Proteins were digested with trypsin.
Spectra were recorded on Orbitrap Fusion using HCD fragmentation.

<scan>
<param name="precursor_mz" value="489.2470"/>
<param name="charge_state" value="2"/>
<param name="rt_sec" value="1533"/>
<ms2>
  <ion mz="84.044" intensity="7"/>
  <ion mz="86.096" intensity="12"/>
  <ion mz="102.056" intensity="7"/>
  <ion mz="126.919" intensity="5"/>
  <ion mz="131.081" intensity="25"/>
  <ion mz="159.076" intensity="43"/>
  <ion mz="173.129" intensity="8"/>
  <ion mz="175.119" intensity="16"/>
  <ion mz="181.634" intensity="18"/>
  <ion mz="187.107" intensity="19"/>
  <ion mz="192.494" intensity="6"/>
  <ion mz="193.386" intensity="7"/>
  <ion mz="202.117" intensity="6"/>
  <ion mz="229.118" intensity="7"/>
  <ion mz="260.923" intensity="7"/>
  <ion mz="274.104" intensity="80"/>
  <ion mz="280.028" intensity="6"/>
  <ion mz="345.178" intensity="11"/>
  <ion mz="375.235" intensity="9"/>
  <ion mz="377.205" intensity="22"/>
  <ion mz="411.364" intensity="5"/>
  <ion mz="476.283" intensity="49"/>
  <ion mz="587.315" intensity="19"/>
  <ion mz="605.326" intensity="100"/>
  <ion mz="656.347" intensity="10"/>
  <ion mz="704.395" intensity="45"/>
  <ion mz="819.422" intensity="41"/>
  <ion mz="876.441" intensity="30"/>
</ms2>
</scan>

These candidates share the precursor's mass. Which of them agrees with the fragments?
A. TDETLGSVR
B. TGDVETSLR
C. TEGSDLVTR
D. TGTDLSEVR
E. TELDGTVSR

B
Number of matched b and y ions: 2 for A, 9 for B, 3 for C, 4 for D and 2 for E.

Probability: 0.99
Interpreted peaks: 605.326 = y5 | 274.104 = b3 | 476.283 = y4 | 704.395 = y6 | 159.076 = b2 | 819.422 = y7 | 876.441 = y8 | 131.081 = a2 | 587.315 = y5-18 | 175.119 = y1 | 86.096 = L/I immonium | 375.235 = y3 | 84.044 = E-18 immonium | 229.118 = int(VE) | 102.056 = E immonium